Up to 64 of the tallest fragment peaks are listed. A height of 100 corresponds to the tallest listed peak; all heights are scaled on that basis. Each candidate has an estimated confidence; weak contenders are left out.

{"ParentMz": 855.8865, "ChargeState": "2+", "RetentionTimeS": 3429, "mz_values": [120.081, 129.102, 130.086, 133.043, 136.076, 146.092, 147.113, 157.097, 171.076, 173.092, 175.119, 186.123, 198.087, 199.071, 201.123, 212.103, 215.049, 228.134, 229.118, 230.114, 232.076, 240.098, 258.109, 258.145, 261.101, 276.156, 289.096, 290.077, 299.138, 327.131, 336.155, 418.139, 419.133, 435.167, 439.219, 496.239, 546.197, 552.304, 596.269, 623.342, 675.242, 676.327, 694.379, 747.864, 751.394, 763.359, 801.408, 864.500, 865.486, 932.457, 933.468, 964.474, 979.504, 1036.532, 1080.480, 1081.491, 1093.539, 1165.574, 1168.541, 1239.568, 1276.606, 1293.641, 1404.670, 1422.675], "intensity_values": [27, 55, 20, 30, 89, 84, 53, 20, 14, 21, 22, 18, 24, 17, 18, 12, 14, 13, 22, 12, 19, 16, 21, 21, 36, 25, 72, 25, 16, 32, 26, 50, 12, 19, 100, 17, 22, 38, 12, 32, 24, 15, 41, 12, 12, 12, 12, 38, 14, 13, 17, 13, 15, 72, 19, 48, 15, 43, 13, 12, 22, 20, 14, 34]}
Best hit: (cam)-AC(cam)EQEGDGIAAIYEK
ID confidence: 45%
Competing matches: (cam)-AC(cam)EQEGDGLAAIYEK (45%)
Matched peaks (first sequence): 147.113 -> y1, 276.156 -> y2, 439.219 -> y3, 552.304 -> y4, 623.342 -> y5, 694.379 -> y6, 979.504 -> y9, 1036.532 -> y10, 1165.574 -> y11, 1293.641 -> y12, 1422.675 -> y13, 289.096 -> b2, 418.139 -> b3, 546.197 -> b4, 675.242 -> b5, 129.102 -> y1-H2O, 130.086 -> y1-NH3, 258.145 -> y2-H2O, 1276.606 -> y12-NH3, 1404.670 -> y13-H2O, 261.101 -> a2, 230.114 -> internal EQ-CO, 240.098 -> internal EQ-H2O, 258.109 -> internal EQ, 133.043 -> immonium C(cam), 136.076 -> immonium Y

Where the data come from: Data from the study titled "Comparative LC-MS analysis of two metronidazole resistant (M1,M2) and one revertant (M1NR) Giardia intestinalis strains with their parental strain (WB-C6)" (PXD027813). The origin of the sample is Giardia lamblia ATCC 50803. Experimental condition: material: trophozoite cells; medium: TYI-S-33; strain: WB-C6; genotype: parental, metronidazole sensitive. Proteins were digested with trypsin. Measured on Q Exactive Plus (HCD).